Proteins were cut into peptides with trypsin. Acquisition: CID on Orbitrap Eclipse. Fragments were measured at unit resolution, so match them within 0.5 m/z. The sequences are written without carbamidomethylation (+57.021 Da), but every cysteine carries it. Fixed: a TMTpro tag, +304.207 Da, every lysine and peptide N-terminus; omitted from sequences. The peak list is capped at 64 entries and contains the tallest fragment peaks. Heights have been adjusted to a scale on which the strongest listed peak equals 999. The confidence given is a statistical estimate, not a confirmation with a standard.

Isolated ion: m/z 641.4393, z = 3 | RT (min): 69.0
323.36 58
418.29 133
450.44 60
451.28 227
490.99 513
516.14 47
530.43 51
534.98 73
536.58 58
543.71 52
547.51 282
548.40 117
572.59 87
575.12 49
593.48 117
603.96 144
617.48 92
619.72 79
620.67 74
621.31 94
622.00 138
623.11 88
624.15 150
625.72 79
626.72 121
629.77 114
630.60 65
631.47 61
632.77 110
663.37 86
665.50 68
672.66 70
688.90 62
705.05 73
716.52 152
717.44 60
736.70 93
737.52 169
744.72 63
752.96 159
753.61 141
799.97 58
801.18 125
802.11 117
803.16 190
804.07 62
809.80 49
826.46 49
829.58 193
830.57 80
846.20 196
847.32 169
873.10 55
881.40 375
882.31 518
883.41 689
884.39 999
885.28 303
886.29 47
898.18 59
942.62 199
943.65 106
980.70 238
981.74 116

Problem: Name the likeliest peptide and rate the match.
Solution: IQAVLLPKK [99%]

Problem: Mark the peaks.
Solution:
* 490.99 = y3 2+
* 547.51 = y4 2+
* 980.70 = y3
* 451.28 = y1
* 942.62 = b6
* 829.58 = b5
* 752.96 = y8 2+
* 716.52 = b4
* 603.96 = y5 2+
* 418.29 = b1
* 981.74 = y3 M+1
* 943.65 = b6 M+1
* 736.70 = b8 2+
* 617.48 = b3
* 830.57 = b5 M+1
* 688.90 = y7 2+
* 717.44 = b4 M+1

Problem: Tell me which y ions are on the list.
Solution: y1, y3, y4, y5, y7 and y8.

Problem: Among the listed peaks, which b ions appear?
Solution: b1, b3, b4, b5, b6 and b8.